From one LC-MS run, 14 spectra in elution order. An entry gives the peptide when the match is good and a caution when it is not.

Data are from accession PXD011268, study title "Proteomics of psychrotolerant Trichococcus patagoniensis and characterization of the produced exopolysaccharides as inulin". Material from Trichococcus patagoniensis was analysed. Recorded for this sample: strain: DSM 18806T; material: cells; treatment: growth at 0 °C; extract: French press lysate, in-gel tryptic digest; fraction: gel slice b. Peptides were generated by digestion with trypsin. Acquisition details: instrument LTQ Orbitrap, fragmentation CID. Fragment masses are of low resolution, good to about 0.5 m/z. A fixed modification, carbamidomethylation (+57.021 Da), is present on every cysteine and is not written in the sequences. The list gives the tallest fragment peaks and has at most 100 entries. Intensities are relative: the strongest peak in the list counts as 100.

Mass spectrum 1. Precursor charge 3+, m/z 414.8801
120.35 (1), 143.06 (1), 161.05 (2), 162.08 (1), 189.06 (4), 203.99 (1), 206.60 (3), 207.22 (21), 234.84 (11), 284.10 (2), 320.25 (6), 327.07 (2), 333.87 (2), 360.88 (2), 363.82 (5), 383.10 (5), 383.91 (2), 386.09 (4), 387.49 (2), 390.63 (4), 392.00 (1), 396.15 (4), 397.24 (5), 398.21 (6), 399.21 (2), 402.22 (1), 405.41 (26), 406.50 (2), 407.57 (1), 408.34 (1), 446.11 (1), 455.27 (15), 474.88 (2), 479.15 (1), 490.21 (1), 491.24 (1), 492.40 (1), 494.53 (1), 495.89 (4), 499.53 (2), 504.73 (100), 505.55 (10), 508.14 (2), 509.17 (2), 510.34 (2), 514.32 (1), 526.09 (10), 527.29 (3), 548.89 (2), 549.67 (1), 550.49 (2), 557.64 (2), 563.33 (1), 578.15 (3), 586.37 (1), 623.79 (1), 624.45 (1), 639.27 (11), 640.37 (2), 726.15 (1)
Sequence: SFVENRPHEK
Confidence: 0.99
Mods: none
Theoretical neutral mass: 1241.6153 Da
Matched intensity: 48%
Protein: Glucose-1-phosphate adenylyltransferase (C8U37_105120, A0A2T5IN24)
Taxon: Trichococcus patagoniensis
Interpreted peaks:
y3++ or a2 207.22
b2 234.84
y6++ 390.63
y3-NH3 396.15
y7++ 455.27
y8++ 504.73

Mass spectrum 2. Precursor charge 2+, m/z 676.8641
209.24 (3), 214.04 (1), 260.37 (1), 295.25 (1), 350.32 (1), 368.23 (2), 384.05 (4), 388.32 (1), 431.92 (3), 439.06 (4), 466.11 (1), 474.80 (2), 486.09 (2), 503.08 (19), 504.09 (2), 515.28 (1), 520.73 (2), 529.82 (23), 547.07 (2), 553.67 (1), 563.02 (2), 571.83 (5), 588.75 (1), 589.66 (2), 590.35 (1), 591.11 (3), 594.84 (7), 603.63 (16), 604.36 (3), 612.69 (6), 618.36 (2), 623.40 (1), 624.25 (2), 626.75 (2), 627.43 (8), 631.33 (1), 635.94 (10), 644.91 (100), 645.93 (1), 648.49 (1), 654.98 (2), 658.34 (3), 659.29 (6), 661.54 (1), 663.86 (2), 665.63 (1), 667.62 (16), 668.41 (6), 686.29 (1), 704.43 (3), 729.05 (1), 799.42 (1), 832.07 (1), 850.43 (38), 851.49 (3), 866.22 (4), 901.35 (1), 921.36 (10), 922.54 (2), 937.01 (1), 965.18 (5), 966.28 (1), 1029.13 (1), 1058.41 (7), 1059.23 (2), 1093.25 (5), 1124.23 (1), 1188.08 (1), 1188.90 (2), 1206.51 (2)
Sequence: FM(ox)HAPEHVKIK
Confidence: 0.99
Mods: oxidation on M2
Theoretical neutral mass: 1351.7071 Da
Matched intensity: 42%
Protein: DEAD-box ATP-dependent RNA helicase CshA (cshA, A0A2T5IF61)
Taxon: Trichococcus patagoniensis
Interpreted peaks:
b3 431.92
b4 503.08
b4 13C 504.09
y9-H2O++ 520.73
y9++ 529.82
b9++ 547.07
b10++ or y10++ 603.63
precursor-H2O++ 667.62
y7 850.43
y7 13C 851.49
b7 866.22
y8 921.36
y8 13C 922.54
b8 965.18
b8 13C 966.28
y9 1058.41
y9 13C 1059.23
b9 1093.25

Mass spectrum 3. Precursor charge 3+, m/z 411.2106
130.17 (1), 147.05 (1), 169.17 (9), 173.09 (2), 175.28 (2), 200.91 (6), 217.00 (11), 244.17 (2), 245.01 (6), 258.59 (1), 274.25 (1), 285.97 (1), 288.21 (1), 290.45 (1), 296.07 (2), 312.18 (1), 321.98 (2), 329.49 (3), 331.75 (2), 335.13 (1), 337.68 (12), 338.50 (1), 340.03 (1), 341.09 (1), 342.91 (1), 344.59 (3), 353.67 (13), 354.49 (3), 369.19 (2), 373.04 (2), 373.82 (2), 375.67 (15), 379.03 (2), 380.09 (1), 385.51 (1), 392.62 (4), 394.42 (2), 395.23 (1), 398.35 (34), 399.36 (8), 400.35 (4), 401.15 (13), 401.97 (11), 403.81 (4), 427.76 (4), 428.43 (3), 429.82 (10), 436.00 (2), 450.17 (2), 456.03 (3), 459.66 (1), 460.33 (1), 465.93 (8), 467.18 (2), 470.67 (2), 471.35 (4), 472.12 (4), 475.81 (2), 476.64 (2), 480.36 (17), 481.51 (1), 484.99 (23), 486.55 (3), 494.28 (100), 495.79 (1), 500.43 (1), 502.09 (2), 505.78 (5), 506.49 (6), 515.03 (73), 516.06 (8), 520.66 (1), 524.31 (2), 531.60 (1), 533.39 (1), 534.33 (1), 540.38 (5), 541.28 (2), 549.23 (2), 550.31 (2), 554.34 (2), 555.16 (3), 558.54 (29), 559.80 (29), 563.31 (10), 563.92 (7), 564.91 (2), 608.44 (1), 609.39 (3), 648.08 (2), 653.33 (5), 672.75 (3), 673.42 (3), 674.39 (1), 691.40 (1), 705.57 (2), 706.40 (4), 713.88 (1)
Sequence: LMESPDREVR
Confidence: 0.90
Mods: none
Theoretical neutral mass: 1230.6027 Da
Matched intensity: 28%
Protein: Oligopeptidase F (C8U37_10175, A0A2T5IR12)
Taxon: Trichococcus patagoniensis
Interpreted peaks:
y7++ 429.82
y8++ 494.28
b5 558.54
y9++ or y4 559.80
b6 673.42
b6 13C 674.39

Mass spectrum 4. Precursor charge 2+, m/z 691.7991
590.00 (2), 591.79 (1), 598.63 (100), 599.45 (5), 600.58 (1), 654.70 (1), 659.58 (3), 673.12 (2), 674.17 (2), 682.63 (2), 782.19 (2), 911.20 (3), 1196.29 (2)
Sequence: SVPGMENAQM(ox)M(ox)R
Confidence: 0.75
Alternatives: SVPGM(ox)ENAQM(ox)MR (confidence 0.05); SVPGM(ox)ENAQMM(ox)R (confidence 0.05)
Positional isomers that this scan does not fully resolve.
Protein: tRNA uridine 5-carboxymethylaminomethyl modification enzyme MnmG (mnmG, A0A2T5IIG2)
Taxon: Trichococcus patagoniensis
Interpreted peaks (first sequence):
y10++ 598.63
y7 911.20

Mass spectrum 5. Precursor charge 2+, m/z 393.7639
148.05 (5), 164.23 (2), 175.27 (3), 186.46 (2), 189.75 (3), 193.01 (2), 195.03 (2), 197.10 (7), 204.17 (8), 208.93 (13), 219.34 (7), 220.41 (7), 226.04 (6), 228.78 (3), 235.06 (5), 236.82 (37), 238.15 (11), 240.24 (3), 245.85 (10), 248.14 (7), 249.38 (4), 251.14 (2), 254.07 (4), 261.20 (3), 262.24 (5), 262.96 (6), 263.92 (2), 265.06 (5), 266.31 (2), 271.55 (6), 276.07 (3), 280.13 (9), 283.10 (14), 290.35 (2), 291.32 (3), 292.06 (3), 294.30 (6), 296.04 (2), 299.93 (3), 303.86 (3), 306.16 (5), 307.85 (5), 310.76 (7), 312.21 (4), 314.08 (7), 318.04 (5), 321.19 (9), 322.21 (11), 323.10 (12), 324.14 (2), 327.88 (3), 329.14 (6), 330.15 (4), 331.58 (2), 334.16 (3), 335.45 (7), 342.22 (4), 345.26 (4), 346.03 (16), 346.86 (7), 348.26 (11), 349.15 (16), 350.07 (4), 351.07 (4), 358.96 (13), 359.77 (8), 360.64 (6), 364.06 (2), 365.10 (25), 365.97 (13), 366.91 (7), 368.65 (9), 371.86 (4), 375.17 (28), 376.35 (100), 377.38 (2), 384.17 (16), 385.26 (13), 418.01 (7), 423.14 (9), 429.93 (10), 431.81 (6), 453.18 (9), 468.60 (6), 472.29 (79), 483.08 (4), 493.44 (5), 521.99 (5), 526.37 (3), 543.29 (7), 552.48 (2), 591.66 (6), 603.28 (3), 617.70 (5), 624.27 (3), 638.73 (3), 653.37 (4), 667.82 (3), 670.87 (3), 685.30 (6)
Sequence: not identified

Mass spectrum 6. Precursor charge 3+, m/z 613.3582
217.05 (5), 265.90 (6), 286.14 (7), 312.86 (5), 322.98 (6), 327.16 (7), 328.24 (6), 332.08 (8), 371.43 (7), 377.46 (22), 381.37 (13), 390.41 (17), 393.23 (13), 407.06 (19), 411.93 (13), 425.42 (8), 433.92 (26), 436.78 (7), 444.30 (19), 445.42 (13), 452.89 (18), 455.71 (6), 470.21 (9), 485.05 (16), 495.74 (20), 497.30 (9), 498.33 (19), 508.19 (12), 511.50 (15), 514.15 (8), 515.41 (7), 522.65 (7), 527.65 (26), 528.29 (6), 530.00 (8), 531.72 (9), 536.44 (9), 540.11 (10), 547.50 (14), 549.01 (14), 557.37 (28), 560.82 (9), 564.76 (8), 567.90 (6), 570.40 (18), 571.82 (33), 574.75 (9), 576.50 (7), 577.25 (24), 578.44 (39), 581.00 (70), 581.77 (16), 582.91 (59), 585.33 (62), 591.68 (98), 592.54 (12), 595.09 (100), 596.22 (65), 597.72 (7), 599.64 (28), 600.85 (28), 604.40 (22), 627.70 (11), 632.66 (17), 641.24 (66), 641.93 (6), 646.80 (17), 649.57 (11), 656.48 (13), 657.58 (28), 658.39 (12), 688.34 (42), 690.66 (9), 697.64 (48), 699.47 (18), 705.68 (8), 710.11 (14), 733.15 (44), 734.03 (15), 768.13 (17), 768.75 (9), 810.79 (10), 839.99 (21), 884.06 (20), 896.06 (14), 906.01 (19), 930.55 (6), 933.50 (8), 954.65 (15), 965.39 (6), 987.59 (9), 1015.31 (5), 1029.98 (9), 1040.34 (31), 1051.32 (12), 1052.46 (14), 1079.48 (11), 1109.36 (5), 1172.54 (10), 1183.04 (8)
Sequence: INTENKAIQGIVIAPTR
Confidence: 0.90
Mods: none
Theoretical neutral mass: 1837.0421 Da
Matched intensity: 17%
Protein: DEAD-box ATP-dependent RNA helicase CshA (cshA, A0A2T5IF61)
Taxon: Trichococcus patagoniensis
Interpreted peaks:
b5 571.82
b11++ 591.68
b12++ 641.24
y13++ 690.66
b13++ 697.64
b14++ 733.15
b8 884.06

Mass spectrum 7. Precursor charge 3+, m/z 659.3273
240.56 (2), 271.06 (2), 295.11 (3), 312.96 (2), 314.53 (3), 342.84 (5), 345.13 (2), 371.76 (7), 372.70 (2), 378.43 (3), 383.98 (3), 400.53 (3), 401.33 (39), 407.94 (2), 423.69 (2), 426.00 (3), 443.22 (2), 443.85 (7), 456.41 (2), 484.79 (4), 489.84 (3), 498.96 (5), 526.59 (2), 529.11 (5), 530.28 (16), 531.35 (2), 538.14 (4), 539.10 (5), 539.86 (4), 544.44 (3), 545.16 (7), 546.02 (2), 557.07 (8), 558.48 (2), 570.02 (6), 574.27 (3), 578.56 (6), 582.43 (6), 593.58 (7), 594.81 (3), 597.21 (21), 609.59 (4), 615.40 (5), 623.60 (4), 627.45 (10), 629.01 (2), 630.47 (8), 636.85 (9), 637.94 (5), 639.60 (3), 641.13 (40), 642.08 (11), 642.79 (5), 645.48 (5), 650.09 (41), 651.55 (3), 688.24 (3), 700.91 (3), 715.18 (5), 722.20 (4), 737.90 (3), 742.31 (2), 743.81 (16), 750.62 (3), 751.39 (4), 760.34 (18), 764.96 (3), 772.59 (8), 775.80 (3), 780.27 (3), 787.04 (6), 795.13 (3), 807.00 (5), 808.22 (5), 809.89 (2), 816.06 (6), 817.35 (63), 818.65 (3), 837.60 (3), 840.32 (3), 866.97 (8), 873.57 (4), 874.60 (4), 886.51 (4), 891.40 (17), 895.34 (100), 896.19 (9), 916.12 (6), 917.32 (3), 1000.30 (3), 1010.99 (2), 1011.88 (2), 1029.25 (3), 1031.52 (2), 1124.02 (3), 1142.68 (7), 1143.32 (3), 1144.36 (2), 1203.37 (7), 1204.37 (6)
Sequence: SVGVM(ox)GDGRTYDYTIGIR
Confidence: 0.99
Mods: oxidation on M5
Theoretical neutral mass: 1974.9469 Da
Matched intensity: 29%
Protein: GMP synthase [glutamine-hydrolyzing] (guaA, A0A2T5IMV0)
Taxon: Trichococcus patagoniensis
Interpreted peaks:
y3 345.13
b6-NH3 530.28
b6-NH3 13C 531.35
y17+++ 630.47
y13++ 743.81
y14++ 817.35
y15++ 866.97
y16++ 895.34

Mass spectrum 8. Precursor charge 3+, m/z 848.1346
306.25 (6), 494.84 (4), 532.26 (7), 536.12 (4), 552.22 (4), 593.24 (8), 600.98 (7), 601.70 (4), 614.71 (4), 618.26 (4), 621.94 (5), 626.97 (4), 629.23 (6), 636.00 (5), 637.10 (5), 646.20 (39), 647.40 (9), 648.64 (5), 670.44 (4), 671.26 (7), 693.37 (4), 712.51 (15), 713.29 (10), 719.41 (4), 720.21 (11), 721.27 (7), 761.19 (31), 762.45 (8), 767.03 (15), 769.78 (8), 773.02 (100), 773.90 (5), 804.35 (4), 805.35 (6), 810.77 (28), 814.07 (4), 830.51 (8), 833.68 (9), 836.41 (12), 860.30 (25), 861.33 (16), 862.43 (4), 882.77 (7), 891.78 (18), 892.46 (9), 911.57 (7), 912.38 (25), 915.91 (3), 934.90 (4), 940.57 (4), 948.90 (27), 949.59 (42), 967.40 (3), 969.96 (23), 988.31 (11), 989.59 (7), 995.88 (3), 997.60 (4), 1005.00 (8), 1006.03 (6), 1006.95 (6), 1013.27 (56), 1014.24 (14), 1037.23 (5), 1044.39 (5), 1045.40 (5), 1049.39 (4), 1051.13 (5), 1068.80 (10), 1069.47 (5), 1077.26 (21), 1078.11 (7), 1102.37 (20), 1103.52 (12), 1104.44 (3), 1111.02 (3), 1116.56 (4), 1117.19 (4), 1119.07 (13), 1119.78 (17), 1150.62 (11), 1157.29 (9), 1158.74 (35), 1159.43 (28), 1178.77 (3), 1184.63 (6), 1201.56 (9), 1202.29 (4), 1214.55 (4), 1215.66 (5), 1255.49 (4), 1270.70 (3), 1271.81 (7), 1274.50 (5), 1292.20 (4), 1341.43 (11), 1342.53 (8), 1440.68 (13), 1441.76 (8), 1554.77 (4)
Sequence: ILYQSDKPVILAVNKVDNPEMR
Confidence: 0.99
Mods: none
Theoretical neutral mass: 2541.3625 Da
Matched intensity: 50%
Protein: GTPase Der (der, A0A2T5ILJ8)
Taxon: Trichococcus patagoniensis
Interpreted peaks:
y4 532.26
y5 646.20
y12++ 693.37
b6 720.21
y6 761.19
y20+++ 773.02
y7 860.30
y7 13C 861.33
b16++ 891.78
y16++ 912.38
b17++ 948.90
y17++ 969.96
y8 988.31
y18++ 1013.27
b9 1044.39
y19++ 1077.26
y9 1102.37
y9 13C 1103.52
b20++ 1119.07
y20++ 1158.74
y10 1201.56
y11-NH3 1255.49
b11 1270.70
b13 1440.68
b13 13C 1441.76
b14 1554.77

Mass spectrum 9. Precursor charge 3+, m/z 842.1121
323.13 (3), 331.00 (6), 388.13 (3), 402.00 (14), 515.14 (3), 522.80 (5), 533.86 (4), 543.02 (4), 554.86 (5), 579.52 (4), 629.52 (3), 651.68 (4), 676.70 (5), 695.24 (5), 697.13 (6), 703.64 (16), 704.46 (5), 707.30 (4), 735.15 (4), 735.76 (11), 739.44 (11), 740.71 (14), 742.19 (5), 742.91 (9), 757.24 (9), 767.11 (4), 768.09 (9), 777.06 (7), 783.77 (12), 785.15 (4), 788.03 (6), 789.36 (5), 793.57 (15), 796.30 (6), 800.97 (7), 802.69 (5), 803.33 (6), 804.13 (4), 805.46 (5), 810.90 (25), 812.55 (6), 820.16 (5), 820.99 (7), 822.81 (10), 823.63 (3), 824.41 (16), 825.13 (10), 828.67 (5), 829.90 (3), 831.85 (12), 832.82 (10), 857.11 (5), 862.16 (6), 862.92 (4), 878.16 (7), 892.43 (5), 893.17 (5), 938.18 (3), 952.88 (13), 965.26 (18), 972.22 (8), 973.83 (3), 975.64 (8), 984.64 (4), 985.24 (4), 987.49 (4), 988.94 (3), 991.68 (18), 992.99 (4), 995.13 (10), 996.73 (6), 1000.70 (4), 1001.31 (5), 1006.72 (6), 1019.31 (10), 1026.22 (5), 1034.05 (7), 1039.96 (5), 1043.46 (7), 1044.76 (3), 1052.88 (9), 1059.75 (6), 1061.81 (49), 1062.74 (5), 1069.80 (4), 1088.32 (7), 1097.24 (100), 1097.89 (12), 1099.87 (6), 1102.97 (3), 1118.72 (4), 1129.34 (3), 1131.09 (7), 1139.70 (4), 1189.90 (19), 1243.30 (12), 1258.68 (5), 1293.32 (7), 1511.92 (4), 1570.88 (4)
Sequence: EHVLSAREEELLAGAGEIFAAPSK
Confidence: 0.99
Mods: none
Theoretical neutral mass: 2523.2969 Da
Matched intensity: 30%
Protein: Oligopeptidase F (C8U37_10175, A0A2T5IR12)
Taxon: Trichococcus patagoniensis
Interpreted peaks:
y4 402.00
b12++ 703.64
b13++ 739.44
b14++ 768.09
b16++ 831.85
b18++ 952.88
b20++ 1061.81
b21++ 1097.24
y12 1118.72
b23++ 1189.90

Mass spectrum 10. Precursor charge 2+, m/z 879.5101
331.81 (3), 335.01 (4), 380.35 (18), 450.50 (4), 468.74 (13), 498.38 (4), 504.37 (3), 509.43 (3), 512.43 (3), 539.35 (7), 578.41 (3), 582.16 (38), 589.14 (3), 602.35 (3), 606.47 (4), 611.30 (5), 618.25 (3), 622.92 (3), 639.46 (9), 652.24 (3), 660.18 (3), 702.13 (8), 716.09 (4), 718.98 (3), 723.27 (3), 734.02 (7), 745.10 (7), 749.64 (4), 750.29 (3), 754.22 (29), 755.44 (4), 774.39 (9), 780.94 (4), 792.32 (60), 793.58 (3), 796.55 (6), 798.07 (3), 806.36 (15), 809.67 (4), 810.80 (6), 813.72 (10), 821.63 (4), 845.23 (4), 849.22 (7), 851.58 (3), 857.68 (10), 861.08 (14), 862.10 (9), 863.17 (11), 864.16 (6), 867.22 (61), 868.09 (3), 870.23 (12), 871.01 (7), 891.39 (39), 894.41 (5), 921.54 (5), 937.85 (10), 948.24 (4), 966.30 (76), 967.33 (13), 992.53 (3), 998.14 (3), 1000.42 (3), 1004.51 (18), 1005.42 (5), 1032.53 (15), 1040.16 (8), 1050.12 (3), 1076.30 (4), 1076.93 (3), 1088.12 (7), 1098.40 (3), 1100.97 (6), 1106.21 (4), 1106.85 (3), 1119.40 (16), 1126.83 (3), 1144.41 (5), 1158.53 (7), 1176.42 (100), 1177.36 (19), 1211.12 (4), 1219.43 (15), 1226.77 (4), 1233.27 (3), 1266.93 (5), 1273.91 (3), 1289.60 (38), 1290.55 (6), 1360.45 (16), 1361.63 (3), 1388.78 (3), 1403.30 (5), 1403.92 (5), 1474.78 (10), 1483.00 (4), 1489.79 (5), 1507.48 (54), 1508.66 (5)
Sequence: HIFAIGDIVPGVALAHK
Confidence: 0.99
Mods: none
Theoretical neutral mass: 1756.9988 Da
Matched intensity: 64%
Protein: Dihydrolipoyl dehydrogenase (C8U37_101220, A0A2T5IRC5)
Taxon: Trichococcus patagoniensis
Interpreted peaks:
y5 539.35
b5 582.16
a6 611.30
b6 639.46
b7 754.22
y8 792.32
b16++ 806.36
b8-H2O 849.22
b8 867.22
b8 13C 868.09
precursor-H2O++ 870.23
y9 891.39
b9 966.30
b9 13C 967.33
y10 1004.51
y10 13C 1005.42
y11 1119.40
y12-H2O 1158.53
y12 1176.42
y12 13C 1177.36
b12 1219.43
y13 1289.60
y14 1360.45
y14 13C 1361.63
b15 1474.78
y15 1507.48
y15 13C 1508.66

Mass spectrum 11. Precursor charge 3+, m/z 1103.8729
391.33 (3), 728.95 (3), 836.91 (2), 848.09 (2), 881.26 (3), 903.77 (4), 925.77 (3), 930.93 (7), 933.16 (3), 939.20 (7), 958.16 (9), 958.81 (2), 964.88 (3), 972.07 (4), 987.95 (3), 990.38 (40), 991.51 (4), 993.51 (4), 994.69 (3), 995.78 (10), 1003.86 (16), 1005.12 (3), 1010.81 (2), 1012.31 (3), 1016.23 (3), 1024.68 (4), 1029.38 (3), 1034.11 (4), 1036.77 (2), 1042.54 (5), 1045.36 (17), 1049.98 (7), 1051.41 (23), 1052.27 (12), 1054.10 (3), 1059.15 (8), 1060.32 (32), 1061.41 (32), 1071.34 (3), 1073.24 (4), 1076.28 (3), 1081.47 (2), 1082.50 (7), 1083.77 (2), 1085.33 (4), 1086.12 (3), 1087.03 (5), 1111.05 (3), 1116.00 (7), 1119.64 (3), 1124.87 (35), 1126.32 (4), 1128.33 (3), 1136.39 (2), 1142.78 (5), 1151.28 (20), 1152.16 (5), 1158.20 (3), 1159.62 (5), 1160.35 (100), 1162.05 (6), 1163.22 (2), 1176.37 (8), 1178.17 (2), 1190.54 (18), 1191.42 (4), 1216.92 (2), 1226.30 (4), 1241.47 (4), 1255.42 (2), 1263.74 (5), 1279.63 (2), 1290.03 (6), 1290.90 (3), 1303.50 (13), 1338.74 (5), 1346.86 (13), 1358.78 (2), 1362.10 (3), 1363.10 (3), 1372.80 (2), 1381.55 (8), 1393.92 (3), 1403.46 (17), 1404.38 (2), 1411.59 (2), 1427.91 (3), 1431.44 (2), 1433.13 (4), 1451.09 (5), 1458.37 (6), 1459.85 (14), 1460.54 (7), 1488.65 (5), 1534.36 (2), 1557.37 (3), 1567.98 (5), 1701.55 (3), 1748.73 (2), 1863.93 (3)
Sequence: GYLSQYM(ox)VTNNDKM(ox)EAELEAPYILITDR
Confidence: 0.99
Mods: oxidation on M7 and oxidation on M14
Theoretical neutral mass: 3308.5581 Da
Matched intensity: 59%
Protein: Chaperonin GroEL (groEL, A0A2T5I8C0)
Taxon: Trichococcus patagoniensis
Interpreted peaks:
b15++ 903.77
b16++ 939.20
b8 958.16
y8 990.38
y8 13C 991.51
b17++ 1003.86
b18-H2O++ 1051.41
b9 1059.15
b18++ 1060.32
y9 1061.41
b19++ 1124.87
b20-H2O++ 1151.28
b20++ 1160.35
y20++ 1176.37
y10 1190.54
y10 13C 1191.42
y11 1303.50
b23++ 1346.86
y23++ 1381.55
b24++ 1403.46
b25++ 1459.85
y25++ 1488.65

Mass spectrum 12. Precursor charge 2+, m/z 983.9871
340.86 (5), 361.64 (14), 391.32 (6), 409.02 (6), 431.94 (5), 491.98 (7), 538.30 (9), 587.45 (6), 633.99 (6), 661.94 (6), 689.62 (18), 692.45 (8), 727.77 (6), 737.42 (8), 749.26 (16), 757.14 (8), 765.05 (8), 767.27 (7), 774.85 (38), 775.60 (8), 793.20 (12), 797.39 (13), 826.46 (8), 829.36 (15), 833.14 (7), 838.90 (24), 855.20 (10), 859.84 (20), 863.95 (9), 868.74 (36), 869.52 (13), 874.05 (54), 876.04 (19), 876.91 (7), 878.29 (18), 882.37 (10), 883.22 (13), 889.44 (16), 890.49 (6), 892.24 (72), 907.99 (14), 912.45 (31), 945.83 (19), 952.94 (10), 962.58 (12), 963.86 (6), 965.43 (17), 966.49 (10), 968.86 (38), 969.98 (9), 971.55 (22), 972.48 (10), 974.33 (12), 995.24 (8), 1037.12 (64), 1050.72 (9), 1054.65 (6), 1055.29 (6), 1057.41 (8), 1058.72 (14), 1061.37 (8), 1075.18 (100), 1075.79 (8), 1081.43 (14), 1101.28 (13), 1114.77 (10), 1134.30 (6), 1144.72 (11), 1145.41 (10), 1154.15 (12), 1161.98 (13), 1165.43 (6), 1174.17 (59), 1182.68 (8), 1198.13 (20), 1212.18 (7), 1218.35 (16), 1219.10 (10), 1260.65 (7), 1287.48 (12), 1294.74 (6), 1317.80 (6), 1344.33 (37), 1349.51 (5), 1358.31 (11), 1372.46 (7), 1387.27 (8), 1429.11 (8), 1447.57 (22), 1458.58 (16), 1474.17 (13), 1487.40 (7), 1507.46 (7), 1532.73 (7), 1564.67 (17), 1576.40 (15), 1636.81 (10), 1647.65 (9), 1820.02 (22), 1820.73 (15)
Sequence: TEATGYGLVYYTQEMLK
Confidence: 0.99
Mods: none
Theoretical neutral mass: 1965.9394 Da
Matched intensity: 35%
Protein: Glutamate dehydrogenase (C8U37_101216, A0A2T5IRC4)
Taxon: Trichococcus patagoniensis
Interpreted peaks:
a5 431.94
y8++ 538.30
b7-H2O 661.94
y6 749.26
b8 793.20
y14++ 833.14
y15++ 868.74
b9 892.24
y7 912.45
b10 1055.29
y8-H2O 1057.41
y8 1075.18
y9 1174.17
b11 1218.35
y10 1287.48
y11 1344.33
b13 1447.57
y12 1507.46
y13 1564.67
b14 1576.40
y14-H2O 1647.65
b16 1820.73

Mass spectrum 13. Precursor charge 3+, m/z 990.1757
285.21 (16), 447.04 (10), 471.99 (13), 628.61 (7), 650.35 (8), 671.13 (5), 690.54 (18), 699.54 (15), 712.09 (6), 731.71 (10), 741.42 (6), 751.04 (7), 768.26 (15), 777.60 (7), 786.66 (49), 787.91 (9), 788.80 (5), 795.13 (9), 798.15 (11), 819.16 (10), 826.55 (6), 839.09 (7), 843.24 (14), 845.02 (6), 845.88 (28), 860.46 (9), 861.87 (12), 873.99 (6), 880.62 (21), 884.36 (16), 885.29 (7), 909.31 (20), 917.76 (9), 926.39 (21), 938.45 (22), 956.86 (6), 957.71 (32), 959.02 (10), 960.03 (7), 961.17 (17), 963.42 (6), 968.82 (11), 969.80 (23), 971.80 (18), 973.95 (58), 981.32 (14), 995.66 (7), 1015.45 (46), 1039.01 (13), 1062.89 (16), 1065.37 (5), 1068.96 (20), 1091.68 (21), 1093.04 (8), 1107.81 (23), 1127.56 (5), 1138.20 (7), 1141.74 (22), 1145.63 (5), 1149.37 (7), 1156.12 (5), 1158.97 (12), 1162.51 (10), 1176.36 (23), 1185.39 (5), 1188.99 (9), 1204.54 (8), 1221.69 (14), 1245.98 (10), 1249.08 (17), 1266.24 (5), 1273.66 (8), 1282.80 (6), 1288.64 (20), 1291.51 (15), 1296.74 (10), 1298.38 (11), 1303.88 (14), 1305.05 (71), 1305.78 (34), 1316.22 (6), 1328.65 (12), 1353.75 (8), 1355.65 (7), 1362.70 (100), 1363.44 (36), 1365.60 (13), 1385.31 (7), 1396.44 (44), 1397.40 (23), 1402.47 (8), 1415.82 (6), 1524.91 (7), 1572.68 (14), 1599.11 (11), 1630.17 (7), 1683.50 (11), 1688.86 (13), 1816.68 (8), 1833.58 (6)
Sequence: no reliable match

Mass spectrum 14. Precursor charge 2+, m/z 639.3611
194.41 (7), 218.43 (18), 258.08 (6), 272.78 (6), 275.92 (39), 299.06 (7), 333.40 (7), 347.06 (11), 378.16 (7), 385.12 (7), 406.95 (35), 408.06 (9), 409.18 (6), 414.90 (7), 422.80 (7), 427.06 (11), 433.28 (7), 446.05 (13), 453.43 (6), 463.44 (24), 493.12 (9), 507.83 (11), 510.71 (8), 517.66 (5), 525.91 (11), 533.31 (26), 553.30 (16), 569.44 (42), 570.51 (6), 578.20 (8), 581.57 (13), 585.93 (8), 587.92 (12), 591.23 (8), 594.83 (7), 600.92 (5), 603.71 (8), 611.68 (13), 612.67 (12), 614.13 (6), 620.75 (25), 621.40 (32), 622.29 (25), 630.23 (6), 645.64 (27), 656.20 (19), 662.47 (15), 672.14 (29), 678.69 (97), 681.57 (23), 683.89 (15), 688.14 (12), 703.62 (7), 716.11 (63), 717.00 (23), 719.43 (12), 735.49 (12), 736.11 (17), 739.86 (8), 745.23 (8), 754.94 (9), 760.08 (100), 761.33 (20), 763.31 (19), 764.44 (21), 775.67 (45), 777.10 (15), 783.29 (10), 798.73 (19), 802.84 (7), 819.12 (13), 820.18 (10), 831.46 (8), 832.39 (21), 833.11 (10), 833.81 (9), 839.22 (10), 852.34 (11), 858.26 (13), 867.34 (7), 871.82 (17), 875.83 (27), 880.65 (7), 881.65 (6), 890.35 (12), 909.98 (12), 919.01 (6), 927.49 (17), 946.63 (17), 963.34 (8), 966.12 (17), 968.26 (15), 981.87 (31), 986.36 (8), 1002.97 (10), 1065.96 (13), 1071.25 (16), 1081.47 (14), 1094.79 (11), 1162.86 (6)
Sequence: unidentified